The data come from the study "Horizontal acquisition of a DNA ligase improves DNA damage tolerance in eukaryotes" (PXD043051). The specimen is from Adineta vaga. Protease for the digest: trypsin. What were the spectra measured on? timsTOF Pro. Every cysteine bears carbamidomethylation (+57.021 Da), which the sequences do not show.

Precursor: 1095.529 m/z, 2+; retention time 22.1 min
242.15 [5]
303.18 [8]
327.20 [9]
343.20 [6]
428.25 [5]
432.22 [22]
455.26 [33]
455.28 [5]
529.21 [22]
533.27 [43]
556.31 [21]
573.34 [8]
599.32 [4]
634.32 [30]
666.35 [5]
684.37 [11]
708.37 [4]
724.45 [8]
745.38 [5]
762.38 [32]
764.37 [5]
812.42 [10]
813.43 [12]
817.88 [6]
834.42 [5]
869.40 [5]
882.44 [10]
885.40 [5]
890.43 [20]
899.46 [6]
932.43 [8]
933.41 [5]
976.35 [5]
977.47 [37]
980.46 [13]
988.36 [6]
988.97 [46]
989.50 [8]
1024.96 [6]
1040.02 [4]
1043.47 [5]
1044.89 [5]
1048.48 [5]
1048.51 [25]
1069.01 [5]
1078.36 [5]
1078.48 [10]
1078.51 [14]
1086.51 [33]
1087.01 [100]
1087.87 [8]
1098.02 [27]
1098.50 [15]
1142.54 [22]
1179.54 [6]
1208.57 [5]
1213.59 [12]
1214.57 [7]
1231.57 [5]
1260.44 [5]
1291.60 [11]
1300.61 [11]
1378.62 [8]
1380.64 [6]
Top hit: NVLQTQQSNEASQQTTEQR
How sure: secure, 99%
Other possibilities: none
PTMs: none | Formula: C86H144N30O37 | Monoisotopic mass: 2189.0309 Da | Cleavages seen: 15 of 18 | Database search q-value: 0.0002 | Stretches of unproven order: N1-V2, N9-E10, Q18-R19
Fragment assignments: 303.18 -> y2; 432.22 -> y3; 533.27 -> y4; 634.32 -> y5; 762.38 -> y6; 890.43 -> y7; 977.47 -> y8; 1048.51 -> y9; 1291.60 -> y11; 1378.62 -> y12; 817.88 -> y14(2+); 932.43 -> y16(2+); 988.97 -> y17(2+); 327.20 -> b3; 455.26 -> b4; 556.31 -> b5; 684.37 -> b6; 812.42 -> b7; 899.46 -> b8; 1142.54 -> b10; 1213.59 -> b11; 1300.61 -> b12; 980.46 -> y17-17(2+); 882.44 -> b8-17; 1086.51 -> p-18(2+); 1087.01 -> p-17(2+); 242.15 -> LQ internal; 343.20 -> LQT internal